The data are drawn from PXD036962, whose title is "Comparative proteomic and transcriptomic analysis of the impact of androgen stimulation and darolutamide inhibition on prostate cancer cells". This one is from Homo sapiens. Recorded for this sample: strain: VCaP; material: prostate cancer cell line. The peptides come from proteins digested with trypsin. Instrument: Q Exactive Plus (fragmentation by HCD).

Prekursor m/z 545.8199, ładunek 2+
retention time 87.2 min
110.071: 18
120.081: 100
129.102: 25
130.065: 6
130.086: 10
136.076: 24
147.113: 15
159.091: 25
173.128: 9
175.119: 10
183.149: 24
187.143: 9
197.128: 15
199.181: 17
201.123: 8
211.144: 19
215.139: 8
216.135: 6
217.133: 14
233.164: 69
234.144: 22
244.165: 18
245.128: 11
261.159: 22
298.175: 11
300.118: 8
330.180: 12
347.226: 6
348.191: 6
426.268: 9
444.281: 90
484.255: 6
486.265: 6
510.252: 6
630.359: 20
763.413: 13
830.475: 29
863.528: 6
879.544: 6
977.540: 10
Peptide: IFSLWPLSK, near certain, 99%
Mods: none
Theoretical neutral mass: 1089.6223 Da
Precursor error: +2.7 ppm
Cleavages seen: 8 of 8
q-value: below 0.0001
Source protein: N-acetylneuraminate (7)9-O-acetyltransferase (CASD1, Q96PB1)
Location: 577-585
Organism: Homo sapiens
Neutral mass: 1089.625 Da
Stretches of unproven order: none
Fragment ions:
- Imm-F, 120.08
- y1-H2O, 129.10
- y1-NH3, 130.09
- y1, 147.11
- Imm-W, 159.09
- internal-SL-CO, 173.13
- internal-PL-CO, 183.15
- internal-SL, 201.12
- internal-PL, 211.14
- y2-H2O, 216.14
- a2, 233.16
- y2, 234.14
- b2, 261.16
- internal-PLS, 298.18
- b3-H2O, 330.18
- y3, 347.23
- b3, 348.19
- y4-H2O, 426.27
- y4, 444.28
- internal-SLWP, 484.26
- y5, 630.36
- y7, 830.48
- y8, 977.54